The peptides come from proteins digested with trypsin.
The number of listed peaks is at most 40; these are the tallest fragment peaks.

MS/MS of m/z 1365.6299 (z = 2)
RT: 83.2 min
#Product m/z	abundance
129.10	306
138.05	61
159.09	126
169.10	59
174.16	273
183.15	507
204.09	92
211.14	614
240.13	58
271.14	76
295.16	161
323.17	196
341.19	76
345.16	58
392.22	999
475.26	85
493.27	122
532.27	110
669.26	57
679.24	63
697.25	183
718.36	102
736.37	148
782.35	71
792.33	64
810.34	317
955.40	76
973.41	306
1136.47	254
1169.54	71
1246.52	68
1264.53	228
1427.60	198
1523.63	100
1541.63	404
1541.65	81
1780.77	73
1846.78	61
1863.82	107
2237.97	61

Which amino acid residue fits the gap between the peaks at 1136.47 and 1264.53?
It works out to 128.06, which fits glutamine (Q) (residue mass 128.06).

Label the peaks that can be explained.
y3 392.22 | int(PL) 211.14 | int(PL-CO) 183.15 | b11 1541.63 | b6 810.34 | b7 973.41 | b8 1136.47 | b9 1264.53 | b10 1427.60 | b5 697.25 | y2 295.16 | y6 736.37 | imm(W) 159.09 | y4 493.27 | y5-H2O 532.27 | y6-H2O 718.36 | b11-H2O 1523.63 | y4-H2O 475.26 | b7-H2O 955.40 | b14 1780.77 | a6 782.35 | b9-H2O 1246.52 | b6-H2O 792.33 | int(WGT) 345.16 | int(PAA) 240.13 | a5 669.26

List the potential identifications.
EEDWHLYYQYNPAATIWGTPLY [very strong, 99%]

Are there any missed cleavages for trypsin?
No, none.

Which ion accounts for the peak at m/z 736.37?
It is y6 at m/z 736.37: the last 6 residues (WGTPLY), charge 1+.